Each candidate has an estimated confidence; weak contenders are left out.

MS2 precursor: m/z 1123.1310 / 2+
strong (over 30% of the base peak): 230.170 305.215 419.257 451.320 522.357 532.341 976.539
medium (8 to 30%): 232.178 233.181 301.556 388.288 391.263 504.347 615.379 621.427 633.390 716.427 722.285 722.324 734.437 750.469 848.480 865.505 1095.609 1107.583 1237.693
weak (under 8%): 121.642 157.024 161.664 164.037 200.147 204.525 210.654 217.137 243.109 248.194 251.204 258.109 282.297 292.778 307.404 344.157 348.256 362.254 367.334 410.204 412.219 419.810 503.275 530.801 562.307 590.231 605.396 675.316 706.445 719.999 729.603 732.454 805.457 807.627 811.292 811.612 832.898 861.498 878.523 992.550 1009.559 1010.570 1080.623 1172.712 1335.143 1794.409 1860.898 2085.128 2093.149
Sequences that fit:
  (tmtpro)-NLTTNQFLMQEVAK(tmtpro), probability 99%
Formula: C87[13C]14H167N21[15N]4O29S | Calculated mass: 2244.2433 Da | Mass error: +1.8 ppm | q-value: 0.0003 | Taxon: Rattus norvegicus | Neutral mass: 2244.247 Da
Peak identities: 451.320 -> y1, 522.357 -> y2, 621.427 -> y3, 750.469 -> y4, 878.523 -> y5, 1009.559 -> y6, 419.257 -> b1, 532.341 -> b2, 633.390 -> b3, 734.437 -> b4, 848.480 -> b5, 976.539 -> b6, 732.454 -> y4-H2O, 861.498 -> y5-NH3, 992.550 -> y6-NH3, 615.379 -> b3-H2O, 716.427 -> b4-H2O, 391.263 -> a1, 504.347 -> a2, 605.396 -> a3, 706.445 -> a4, 243.109 -> internal-NQ, 258.109 -> internal-QE, 344.157 -> internal-TNQ, 305.215 -> intact tag, 1010.570 -> y6 M+1

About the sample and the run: Organism: Rattus norvegicus. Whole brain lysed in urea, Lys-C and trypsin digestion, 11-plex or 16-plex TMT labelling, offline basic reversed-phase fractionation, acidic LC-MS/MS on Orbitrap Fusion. Sample conditions: material: whole brain. Protein digestion was performed with trypsin. Mass spectrometer Orbitrap Fusion, fragmentation HCD.